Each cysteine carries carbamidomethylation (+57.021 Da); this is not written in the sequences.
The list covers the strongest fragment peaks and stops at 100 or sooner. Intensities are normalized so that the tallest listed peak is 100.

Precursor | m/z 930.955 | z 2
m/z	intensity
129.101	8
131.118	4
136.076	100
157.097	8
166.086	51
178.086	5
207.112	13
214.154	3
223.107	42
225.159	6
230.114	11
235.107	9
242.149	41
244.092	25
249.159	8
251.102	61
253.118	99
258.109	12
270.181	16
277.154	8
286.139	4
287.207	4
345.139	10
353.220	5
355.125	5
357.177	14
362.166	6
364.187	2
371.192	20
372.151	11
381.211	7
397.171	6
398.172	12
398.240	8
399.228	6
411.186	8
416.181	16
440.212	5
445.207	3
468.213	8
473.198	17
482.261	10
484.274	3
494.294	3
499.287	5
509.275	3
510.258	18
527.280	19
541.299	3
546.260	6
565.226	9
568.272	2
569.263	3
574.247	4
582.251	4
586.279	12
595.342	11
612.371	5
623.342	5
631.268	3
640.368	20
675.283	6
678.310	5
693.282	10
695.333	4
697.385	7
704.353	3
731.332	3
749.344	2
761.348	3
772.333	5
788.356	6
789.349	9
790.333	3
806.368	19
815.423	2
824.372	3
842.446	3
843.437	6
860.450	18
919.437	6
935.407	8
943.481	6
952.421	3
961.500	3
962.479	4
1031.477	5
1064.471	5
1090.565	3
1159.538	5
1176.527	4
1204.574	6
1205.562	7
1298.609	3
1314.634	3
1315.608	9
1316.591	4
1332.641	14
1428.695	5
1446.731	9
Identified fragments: 136.076 = Y immonium; 253.118 = y2; 251.102 = internal YS; 166.086 = y1; 223.107 = internal YS-CO; 242.149 = internal LQ; 244.092 = internal QD; 640.368 = b6; 371.192 = internal LQE; 527.280 = b5; 510.258 = b5-NH3; 860.450 = b8; 473.198 = internal TQDQ; 416.181 = y3; 270.181 = b3; 1332.641 = b12; 357.177 = internal DQI; 398.172 = y3-H2O; 258.109 = internal QE; 372.151 = internal QDQ; 230.114 = internal TQ; 345.139 = internal TQD; 235.107 = y2-H2O; 1315.608 = b12-NH3; 249.159 = internal IY-CO; 277.154 = internal IY; 398.240 = b4; 129.101 = a2; 157.097 = b2; 697.385 = b7; 381.211 = b4-NH3; 943.481 = b9-H2O; 1204.574 = b11; 612.371 = a6; 499.287 = a5; 1428.695 = b13-NH3; 623.342 = b6-NH3; 842.446 = b8-H2O; 961.500 = b9; 509.275 = b5-H2O; 1314.634 = b12-H2O; 214.154 = internal LQ-CO; 484.274 = internal LQEL; 364.187 = internal IYS
Ranked matches:
1. GVLQELGYTQDQIYSF: very strong
Modified residues: none; Theoretical neutral mass: 1859.8941 Da; Matched intensity: 71%; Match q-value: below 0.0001; Residues the ladder does not order: G1-V2, Q10-D11

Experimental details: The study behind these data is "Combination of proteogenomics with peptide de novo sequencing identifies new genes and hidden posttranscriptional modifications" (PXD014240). This one is from Sordaria macrospora. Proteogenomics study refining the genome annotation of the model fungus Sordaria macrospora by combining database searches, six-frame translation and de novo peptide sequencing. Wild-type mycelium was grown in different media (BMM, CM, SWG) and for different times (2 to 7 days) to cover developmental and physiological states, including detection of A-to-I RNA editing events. Sample conditions: strain: R19027 (wild type); genotype: wild type; genome: PRJNA391581; material: mycelium; time: 7 days; medium: BMM liquid medium; method: trypsin digestion, pH 8. For digestion, trypsin was used.